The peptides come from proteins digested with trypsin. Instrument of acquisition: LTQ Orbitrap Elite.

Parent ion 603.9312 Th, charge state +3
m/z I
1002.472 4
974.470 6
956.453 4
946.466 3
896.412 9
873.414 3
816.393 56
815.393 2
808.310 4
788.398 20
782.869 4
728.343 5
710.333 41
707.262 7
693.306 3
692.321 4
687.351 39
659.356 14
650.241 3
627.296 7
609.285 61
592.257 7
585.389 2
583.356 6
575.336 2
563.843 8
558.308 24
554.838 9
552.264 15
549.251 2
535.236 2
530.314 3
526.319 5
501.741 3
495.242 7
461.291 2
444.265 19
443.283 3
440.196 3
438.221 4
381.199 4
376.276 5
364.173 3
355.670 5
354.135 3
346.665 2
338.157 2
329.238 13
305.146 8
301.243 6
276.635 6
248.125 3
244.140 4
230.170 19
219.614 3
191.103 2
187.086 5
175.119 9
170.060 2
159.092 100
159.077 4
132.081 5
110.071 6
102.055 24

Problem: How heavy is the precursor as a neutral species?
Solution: The value is 1808.772 Da, the product of (m/z − 1.00728) and 3.

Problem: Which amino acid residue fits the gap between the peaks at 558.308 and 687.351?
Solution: With a residue mass of 129.043, glutamate (E) matches the gap of 129.043.

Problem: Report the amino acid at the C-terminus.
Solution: Arginine (R)

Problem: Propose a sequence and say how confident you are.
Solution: (tmt)-VDNEEWTGGGGHS(ph)R
Probability: 0.99

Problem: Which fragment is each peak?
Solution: imm(W) (159.092), y7-H3PO4 (609.285), b5 (816.393), y8-H3PO4 (710.333), b4 (687.351), imm(E) (102.055), b3 (558.308), a5 (788.398), intact tag (230.170), b2 (444.265), y6-H3PO4 (552.264), a4 (659.356), b1 (329.238), y1 (175.119), y9-H3PO4 (896.412), y7-H3PO4++ (305.146), y5-H3PO4 (495.242), y7 (707.262), y6-H3PO4++ (276.635), imm(H) (110.071), a1 (301.243), y8-H3PO4++ (355.670), y8 (808.310), y2-H3PO4 (244.140), y3-H3PO4 (381.199), y4-H3PO4 (438.221), b6 (1002.472), int(TG) (159.077), y5-H3PO4++ (248.125), a3 (530.314), y7++ (354.135), y6 (650.241), y4-H3PO4++ (219.614), y3-H3PO4++ (191.103)

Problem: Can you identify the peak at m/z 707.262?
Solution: Peak at m/z 707.262, assigned y7: the last 7 residues (GGGGHSR), charge 1+.

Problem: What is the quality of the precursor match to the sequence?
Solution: The mass error is +2.0 ppm, as the calculated m/z is 603.9300.

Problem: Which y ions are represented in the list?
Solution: y1, y6, y7 and y8.

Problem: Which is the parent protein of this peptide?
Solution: Secretogranin-1 (Chgb, O35314), residues 117 to 130.